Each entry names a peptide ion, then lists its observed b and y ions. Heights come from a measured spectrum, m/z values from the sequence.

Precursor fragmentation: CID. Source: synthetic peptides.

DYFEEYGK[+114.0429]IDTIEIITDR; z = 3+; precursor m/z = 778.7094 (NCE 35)
252.642 1 y4++
279.098 6 b2
290.146 8 y2
373.706 6 y6++
391.194 36 y3
426.166 6 b3
430.248 3 y7++
480.772 5 y8++
504.278 67 y4
538.285 5 y9++
555.209 10 b4
573.741 8 b8++
594.827 10 y10++
617.362 50 y5
630.283 14 b9++
684.251 16 b5
687.796 12 b10++
715.896 12 y11++
738.320 35 b11++
744.407 24 y12++
746.404 100 y6
794.862 14 b12++
825.938 20 y13++
847.314 23 b6
859.488 51 y7
890.460 20 y14++
904.336 13 b7
915.925 37 b14++
954.981 20 y15++
960.536 12 y8
972.467 53 b15++
1022.991 40 b16++
1028.515 46 y16++
1075.563 13 y9
1080.505 8 b17++
1110.047 2 y17++
1146.474 14 b8
1188.647 3 y10
1259.558 11 b9
1374.585 4 b10
1475.633 4 b11
1588.717 4 b12

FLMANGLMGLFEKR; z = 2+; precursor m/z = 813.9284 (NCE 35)
261.160 8 b2
303.214 19 y2
392.200 7 b3
432.257 11 y3
440.739 2 y7++
463.237 4 b4
497.281 2 y8++
525.792 4 y9++
577.280 6 b5
579.325 24 y4
582.813 6 y10++
618.332 26 y11++
634.302 5 b6
683.852 100 y12++
692.409 13 y5
726.873 5 b13++
740.394 22 y13++
747.386 8 b7
749.430 77 y6
878.426 5 b8
880.471 74 y7
935.448 4 b9
993.555 23 y8
1048.532 7 b10
1050.576 61 y9
1164.619 49 y10
1195.600 3 b11
1235.656 31 y11
1324.643 8 b12
1366.697 21 y12
1452.738 4 b13
1479.781 3 y13

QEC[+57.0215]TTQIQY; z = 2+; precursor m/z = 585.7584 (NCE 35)
182.081 25 y1
310.140 37 y2
418.139 4 b3
423.224 44 y3
519.187 12 b4
551.282 21 y4
620.234 17 b5
652.330 6 y5
748.293 100 b6
753.378 2 y6
861.377 85 b7
989.436 58 b8

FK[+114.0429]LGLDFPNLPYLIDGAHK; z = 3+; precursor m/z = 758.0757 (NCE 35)
284.172 2 y2
355.209 1 y3
377.216 1 y7++
390.214 11 b2
394.719 2 b6++
412.230 11 y4
458.748 1 y8++
468.253 2 b7++
503.298 15 b3
507.274 43 y9++
516.779 3 b8++
527.257 12 y5
560.319 5 b4
563.816 7 y10++
573.801 14 b9++
620.838 9 y11++
630.343 32 b10++
640.341 17 y6
669.364 34 y12++
673.403 8 b5
678.869 3 b11++
742.898 14 y13++
788.430 14 b6
800.412 5 y14++
816.943 4 b13++
856.954 5 y15++
873.485 3 b14++
885.465 21 y16++
916.489 11 y8
930.998 4 b15++
935.499 30 b7
942.007 26 y17++
959.509 2 b16++
1013.541 100 y9
1032.551 1 b8
1063.076 3 y18++
1126.625 4 y10
1146.594 13 b9
1240.668 3 y11
1259.678 20 b10
1337.721 5 y12